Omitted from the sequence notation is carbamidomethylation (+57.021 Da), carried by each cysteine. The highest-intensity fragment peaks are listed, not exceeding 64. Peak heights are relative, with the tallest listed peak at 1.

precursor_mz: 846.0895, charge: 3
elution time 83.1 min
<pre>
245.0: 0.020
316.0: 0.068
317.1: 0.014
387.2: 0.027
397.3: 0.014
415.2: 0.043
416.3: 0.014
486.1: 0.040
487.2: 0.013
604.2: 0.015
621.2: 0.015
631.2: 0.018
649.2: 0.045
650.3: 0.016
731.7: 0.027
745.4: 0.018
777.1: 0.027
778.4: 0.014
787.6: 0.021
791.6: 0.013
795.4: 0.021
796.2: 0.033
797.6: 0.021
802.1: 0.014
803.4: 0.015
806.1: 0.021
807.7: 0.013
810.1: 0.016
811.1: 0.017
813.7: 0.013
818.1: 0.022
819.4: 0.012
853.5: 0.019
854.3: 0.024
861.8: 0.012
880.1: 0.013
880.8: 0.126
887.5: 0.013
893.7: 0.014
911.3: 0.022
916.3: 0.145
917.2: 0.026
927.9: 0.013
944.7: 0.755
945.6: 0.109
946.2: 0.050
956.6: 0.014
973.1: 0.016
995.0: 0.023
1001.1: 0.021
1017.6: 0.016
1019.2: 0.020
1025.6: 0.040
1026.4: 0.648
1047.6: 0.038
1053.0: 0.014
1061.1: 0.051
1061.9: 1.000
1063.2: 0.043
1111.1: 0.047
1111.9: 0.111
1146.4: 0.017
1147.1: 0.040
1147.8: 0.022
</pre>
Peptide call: DEAVAYGAAVQAAVLTNKADSDKTQ
Confidence: 90%
Intensity explained: 72% | Bonds covered: 8 of 24 | Source protein: Ribosome-associated molecular chaperone sks2 (sks2, Q10284) | Taxon: Schizosaccharomyces pombe | Residues whose order the peaks leave open: D1-E2, A9-V10, Q11-Q25
Fragment ions:
mz,ion
1061.9,y21++
944.7,y19++
1026.4,y20++
916.3,y18++
880.8,y17++
316.0,b3+
1111.1,y22++
649.2,b6+
415.2,b4+
486.1,b5+
1147.1,y23++
777.1,b8+
795.4,y15++
650.3,b6+ isotope
416.3,b4+ isotope
487.2,b5+ isotope

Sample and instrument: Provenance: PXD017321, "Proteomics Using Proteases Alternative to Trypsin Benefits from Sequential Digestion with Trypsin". The sample originates from Schizosaccharomyces pombe OY26. Sample details: strain: oy26; material: whole cell lysate; extract: in-gel digest with AspN. Cleavage enzyme: Asp-N. Instrument used: LTQ Orbitrap Elite. Fragmentation used: CID. The fragment scans are low resolution (about ±0.5 m/z).